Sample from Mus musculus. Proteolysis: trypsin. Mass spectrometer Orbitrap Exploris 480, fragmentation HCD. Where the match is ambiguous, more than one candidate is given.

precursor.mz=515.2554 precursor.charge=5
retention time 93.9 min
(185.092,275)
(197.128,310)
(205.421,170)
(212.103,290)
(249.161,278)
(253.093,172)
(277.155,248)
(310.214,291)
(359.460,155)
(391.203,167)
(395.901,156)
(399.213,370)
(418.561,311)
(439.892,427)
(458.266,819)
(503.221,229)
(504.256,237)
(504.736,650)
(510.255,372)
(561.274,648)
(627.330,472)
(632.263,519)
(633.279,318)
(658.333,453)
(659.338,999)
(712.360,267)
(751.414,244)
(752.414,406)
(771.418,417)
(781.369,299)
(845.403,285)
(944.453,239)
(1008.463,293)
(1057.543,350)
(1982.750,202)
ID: SRDGSEYLIQHDSEAIISTWHK (strong)
Modified residues: none | Calculated monoisotopic mass: 2571.2354 Da | Bonds covered: 6 of 21 | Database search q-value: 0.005 | From protein: Rho GTPase-activating protein 27 (Arhgap27, A2AB59) | Precursor neutral mass: 2571.241 Da | Residues the ladder does not order: S1-S5, Y7-Q10, H11-D12, S13-I16, S18-K22
Annotation: 391.203 (y10+++); 503.221 (b5); 632.263 (b6); 658.333 (y5); 712.360 (y12++); 771.418 (y6)